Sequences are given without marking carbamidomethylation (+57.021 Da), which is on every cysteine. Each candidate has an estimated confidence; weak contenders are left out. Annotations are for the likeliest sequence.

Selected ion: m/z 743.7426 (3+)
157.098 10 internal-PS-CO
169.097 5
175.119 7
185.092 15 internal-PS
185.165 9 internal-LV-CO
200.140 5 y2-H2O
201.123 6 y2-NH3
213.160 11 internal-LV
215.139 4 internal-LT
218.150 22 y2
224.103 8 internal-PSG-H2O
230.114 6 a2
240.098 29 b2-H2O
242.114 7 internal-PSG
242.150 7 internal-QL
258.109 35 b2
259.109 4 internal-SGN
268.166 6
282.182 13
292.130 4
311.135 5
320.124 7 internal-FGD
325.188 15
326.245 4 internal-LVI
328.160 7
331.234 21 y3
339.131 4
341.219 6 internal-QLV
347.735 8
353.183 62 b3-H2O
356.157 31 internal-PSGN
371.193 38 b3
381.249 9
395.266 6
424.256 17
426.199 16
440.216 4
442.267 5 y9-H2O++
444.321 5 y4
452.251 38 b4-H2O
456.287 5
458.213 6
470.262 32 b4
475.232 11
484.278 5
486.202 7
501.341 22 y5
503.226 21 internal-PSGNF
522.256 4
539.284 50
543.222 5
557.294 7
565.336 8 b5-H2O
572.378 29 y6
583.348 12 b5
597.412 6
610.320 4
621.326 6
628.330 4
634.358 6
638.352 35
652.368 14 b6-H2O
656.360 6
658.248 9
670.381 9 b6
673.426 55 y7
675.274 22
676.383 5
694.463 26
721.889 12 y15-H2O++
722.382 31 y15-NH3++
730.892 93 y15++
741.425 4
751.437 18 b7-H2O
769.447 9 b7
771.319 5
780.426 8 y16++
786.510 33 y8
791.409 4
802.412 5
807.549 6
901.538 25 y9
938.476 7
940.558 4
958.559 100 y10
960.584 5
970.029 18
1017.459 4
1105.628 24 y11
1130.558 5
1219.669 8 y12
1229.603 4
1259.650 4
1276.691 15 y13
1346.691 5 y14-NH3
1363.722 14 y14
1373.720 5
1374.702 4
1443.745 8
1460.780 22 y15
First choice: EQLVISVPSGNFGDLTAGLLAK 99%
PTMs: none
Chemical formula: C100H165N25O32
Explained intensity: 69%
Bonds covered: 19 of 21
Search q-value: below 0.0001
Protein match: Threonine synthase (thrC, A0A6L9JS78)
Species: Photorhabdus laumondii
Neutral mass: 2228.206 Da
Order taken from the database: E1-Q2, A21-K22

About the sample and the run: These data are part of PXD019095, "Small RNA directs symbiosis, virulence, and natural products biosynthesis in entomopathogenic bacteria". Material from Photorhabdus laumondii was analysed. Cleaved with trypsin. Acquired on Q Exactive.